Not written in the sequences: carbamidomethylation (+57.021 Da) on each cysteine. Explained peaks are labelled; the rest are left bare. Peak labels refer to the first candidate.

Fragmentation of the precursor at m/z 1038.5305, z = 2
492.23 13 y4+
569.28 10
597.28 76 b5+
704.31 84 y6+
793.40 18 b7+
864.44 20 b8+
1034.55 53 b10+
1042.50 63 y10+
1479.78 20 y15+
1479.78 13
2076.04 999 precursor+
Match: IPEEQPVAAVPAAVPDEESK [90%]
Protein: Thioredoxin-related transmembrane protein 2 (TMX2, Q2TBU2)
Precursor neutral mass: 2075.046 Da

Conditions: Organism(s): Bos taurus. Embryo pools lysed, reduced, alkylated and Trypsin/LysC digested with PreOmics iST kit; one embryo-equivalent (~300 ng) on Aurora C18 nanoLC column, 120 min gradient, timsTOF Pro DDA-PASEF; spectral counting quantification. Cleavage enzyme: trypsin. Instrument used: timsTOF Pro.